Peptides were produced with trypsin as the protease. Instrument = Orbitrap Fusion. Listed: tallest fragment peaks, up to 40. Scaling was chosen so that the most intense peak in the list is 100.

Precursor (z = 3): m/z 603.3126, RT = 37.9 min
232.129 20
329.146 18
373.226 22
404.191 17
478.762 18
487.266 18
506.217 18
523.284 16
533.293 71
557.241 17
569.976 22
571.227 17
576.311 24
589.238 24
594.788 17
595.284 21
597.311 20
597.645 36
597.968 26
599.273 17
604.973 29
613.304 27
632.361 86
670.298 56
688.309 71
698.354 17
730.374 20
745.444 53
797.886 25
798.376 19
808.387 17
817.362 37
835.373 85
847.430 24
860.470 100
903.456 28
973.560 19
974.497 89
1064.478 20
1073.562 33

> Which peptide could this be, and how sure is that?
EMGRDVFLDLVEKEK
Conf.: 99%
Next best: none in contention

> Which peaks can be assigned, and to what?
| m/z | ion |
|---|---|
| 373.226 | y_6++ |
| 478.762 | y_8-NH3++ |
| 533.293 | y_4 |
| 571.227 | b_5-H2O |
| 589.238 | b_5 |
| 597.311 | precursor-H2O+++ |
| 597.645 | precursor-NH3+++ |
| 632.361 | y_5 |
| 670.298 | b_6-H2O |
| 688.309 | b_6 |
| 745.444 | y_6 |
| 817.362 | b_7-H2O |
| 835.373 | b_7 |
| 860.470 | y_7 |
| 973.560 | y_8 |

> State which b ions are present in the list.
b5, b6 and b7.

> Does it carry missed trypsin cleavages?
2, C-terminal to R4 and K13.

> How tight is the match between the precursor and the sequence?
Calculated m/z: 603.3135; error: -1.4 ppm.